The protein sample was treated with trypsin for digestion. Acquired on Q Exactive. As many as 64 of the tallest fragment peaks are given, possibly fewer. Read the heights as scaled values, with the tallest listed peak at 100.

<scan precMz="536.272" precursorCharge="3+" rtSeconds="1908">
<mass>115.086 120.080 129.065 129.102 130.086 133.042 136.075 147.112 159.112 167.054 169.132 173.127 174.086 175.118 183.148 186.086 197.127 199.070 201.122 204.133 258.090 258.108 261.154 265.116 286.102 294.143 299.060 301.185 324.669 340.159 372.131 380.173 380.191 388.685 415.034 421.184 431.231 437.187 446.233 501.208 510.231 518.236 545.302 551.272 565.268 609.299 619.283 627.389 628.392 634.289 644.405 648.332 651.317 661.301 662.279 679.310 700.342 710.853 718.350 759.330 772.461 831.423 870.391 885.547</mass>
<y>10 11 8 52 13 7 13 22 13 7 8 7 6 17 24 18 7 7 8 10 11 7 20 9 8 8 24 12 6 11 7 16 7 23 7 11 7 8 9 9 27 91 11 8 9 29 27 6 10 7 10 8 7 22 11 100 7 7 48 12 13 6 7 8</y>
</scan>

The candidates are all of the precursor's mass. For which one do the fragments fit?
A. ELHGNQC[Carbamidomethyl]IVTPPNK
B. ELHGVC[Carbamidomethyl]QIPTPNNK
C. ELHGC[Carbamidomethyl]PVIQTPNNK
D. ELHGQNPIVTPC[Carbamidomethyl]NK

D

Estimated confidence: 99%
Fragment matches: 147.112 is y1 +K, 261.154 is y2 +N, 421.184 is y3 +C[Carbamidomethyl], 518.236 is y4 +P, 619.283 is y5 +T, 718.350 is y6 +V, 380.191 is b3 +ELH, 565.268 is b5 +GQ, 679.310 is b6 +N, 340.159 is b6^2+, 388.685 is b7^2+ +P, 129.102 is y1-H2O, 130.086 is y1-NH3, 501.208 is y4-NH3, 700.342 is y6-H2O, 661.301 is b6-H2O, 662.279 is b6-NH3, 759.330 is b7-NH3, 380.173 is b7-NH3^2+, 651.317 is a6, 173.127 is int(VT-CO), 186.086 is int(GQ), 201.122 is int(VT), 258.090 is int(PC[Carbamidomethyl]), 372.131 is int(PC[Carbamidomethyl]N), 437.187 is int(HGQN), 133.042 is immonium C(cam)